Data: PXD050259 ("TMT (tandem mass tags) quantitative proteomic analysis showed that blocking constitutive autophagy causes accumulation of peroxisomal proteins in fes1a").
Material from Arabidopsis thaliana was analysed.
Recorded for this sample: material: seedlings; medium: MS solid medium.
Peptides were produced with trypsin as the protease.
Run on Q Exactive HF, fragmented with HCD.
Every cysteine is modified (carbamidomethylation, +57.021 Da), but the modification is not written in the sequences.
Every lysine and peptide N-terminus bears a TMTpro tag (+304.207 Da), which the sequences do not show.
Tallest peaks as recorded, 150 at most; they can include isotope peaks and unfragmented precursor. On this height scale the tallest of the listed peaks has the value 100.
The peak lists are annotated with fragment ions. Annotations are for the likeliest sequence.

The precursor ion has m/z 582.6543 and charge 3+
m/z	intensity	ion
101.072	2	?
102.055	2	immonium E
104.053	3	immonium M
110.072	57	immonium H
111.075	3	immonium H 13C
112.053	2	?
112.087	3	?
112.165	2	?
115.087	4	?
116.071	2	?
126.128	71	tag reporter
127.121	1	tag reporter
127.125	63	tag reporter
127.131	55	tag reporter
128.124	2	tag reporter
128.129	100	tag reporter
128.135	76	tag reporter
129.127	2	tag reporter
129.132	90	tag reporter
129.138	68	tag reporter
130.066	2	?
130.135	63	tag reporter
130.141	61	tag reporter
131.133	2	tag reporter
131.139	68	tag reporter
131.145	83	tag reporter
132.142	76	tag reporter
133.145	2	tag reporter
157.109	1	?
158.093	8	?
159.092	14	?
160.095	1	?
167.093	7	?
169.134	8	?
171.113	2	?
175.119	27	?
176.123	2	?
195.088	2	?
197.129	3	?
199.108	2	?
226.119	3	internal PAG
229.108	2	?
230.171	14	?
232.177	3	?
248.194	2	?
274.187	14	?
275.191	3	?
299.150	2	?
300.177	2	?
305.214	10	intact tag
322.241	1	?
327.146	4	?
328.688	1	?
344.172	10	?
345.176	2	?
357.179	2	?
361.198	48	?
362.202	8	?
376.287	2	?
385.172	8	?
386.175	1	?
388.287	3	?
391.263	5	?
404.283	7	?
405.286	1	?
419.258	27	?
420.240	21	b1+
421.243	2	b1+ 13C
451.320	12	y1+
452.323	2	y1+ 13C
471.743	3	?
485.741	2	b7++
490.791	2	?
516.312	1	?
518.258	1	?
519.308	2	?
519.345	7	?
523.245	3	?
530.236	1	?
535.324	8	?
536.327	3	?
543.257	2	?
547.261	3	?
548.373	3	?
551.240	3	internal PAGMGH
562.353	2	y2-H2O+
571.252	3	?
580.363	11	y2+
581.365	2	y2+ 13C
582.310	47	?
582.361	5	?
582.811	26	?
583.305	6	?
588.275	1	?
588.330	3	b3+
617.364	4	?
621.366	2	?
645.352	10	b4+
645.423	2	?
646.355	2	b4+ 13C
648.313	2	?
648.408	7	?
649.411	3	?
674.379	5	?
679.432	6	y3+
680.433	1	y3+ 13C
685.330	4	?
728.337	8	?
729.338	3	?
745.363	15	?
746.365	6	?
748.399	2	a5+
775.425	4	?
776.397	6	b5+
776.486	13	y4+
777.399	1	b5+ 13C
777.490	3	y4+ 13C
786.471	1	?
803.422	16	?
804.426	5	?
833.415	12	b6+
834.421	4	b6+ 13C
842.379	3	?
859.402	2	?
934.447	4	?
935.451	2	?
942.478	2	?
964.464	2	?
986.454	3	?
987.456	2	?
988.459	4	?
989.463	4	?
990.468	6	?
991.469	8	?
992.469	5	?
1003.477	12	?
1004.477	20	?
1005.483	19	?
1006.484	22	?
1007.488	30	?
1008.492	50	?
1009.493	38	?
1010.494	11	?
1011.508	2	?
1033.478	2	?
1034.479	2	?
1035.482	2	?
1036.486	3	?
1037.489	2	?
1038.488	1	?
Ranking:
1) DPAGMGHPVEK, probability 99%
Elemental formula: C64[13C]14H126N16[15N]4O22S
Calculated monoisotopic mass: 1744.9427 Da
Precursor mass error: -1.0 ppm
Bonds covered: 9 of 10
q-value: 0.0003
Observed mass: 1744.941 Da